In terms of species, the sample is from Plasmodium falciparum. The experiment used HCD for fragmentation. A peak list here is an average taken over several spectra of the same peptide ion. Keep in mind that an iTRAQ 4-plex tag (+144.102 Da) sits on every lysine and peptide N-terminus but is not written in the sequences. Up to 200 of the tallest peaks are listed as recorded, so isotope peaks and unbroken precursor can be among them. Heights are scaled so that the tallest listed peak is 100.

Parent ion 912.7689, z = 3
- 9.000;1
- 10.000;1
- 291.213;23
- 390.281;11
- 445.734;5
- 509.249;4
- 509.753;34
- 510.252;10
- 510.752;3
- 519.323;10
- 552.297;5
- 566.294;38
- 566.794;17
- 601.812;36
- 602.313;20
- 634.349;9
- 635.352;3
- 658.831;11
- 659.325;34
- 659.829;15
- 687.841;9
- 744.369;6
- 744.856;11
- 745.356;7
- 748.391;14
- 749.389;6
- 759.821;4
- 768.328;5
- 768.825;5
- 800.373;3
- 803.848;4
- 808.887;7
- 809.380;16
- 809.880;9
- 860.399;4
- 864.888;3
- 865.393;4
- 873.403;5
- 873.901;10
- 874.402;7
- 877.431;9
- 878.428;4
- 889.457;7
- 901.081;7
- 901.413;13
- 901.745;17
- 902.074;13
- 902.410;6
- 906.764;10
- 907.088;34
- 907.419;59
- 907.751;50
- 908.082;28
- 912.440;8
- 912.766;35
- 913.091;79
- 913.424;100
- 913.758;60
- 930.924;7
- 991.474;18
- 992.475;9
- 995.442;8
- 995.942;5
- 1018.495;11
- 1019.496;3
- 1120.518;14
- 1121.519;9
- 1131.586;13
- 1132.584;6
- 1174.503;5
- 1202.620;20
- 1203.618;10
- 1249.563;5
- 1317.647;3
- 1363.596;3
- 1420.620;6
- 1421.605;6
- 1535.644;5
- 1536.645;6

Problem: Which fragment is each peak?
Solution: {"291.213": "y(1)", "390.281": "y(2)", "519.323": "y(3)", "634.349": "y(4)", "748.391": "y(5)", "877.431": "y(6)", "991.474": "y(7)", "1120.518": "y(8)", "1249.563": "y(9)", "1363.596": "y(10)", "1420.620": "y(11)", "889.457": "b(5)", "1018.495": "b(6)", "509.753": "b(6)(2+)", "1131.586": "b(7)", "566.294": "b(7)(2+)", "1202.620": "b(8)", "601.812": "b(8)(2+)", "658.831": "b(9)(2+)", "744.369": "b(11)(2+)", "808.887": "b(12)(2+)", "873.403": "b(13)(2+)", "860.399": "y(6)-NH3", "800.373": "b(12)-NH3(2+)", "864.888": "b(13)-NH3(2+)", "906.764": "precursor-H2O(3+)", "907.088": "precursor-NH3(3+)", "912.766": "precursor(3+)", "510.252": "b(6)(2+) M+1", "510.752": "b(6)(2+) M+2", "566.794": "b(7)(2+) M+1", "602.313": "b(8)(2+) M+1", "635.352": "y(4) M+1", "749.389": "y(5) M+1", "865.393": "b(13)-NH3(2+) M+1", "873.901": "b(13)(2+) M+1", "874.402": "b(13)(2+) M+2", "878.428": "y(6) M+1", "907.419": "precursor-NH3(3+) M+1", "907.751": "precursor-NH3(3+) M+2", "908.082": "precursor-NH3(3+) M+3", "913.091": "precursor(3+) M+1", "913.424": "precursor(3+) M+2", "913.758": "precursor(3+) M+3", "992.475": "y(7) M+1", "1019.496": "b(6) M+1", "1121.519": "y(8) M+1", "1132.584": "b(7) M+1", "1203.618": "b(8) M+1", "1421.605": "y(11) M+1"}

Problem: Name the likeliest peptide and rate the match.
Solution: NKENDELANGNEENENDEVK, 0.99

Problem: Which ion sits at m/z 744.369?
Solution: For m/z 744.369, the assignment is b(11)(2+): the first 11 residues (NKENDELANGN), charge 2+.

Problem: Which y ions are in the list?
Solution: y1, y2, y3, y4, y5, y6, y7, y8, y9, y10 and y11.

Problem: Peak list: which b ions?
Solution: b5, b6, b7, b8, b9, b11, b12 and b13.